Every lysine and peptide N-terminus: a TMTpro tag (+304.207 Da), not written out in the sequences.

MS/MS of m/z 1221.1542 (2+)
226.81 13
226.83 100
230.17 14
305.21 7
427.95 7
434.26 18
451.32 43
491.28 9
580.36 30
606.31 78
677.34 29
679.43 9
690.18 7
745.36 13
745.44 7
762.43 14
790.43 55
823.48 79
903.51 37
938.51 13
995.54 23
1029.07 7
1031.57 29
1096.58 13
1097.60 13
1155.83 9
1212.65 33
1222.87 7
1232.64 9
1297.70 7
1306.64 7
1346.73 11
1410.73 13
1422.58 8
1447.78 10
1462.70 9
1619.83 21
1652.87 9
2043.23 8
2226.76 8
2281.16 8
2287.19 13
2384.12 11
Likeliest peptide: EGDALLQGGSLTGN[Deamidated]GSVEK
Est. probability: 99%
Modified residues: deamidation on N14
Calculated mass: 2440.2942 Da
Mass error: -0.2 ppm
Order not fixed by the main ion series: G8-S10, G15-S16
Annotation:
- 451.32: y1
- 580.36: y2
- 679.43: y3
- 823.48: y5
- 938.51: y6
- 995.54: y7
- 1096.58: y8
- 1410.73: y12
- 434.26: b1
- 491.28: b2
- 606.31: b3
- 677.34: b4
- 790.43: b5
- 903.51: b6
- 1031.57: b7
- 1232.64: b10
- 762.43: a5
- 1212.65: prec-NH3^2
- 305.21: whole tag

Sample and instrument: The enzyme used for digestion was trypsin. Run on Orbitrap Fusion Lumos.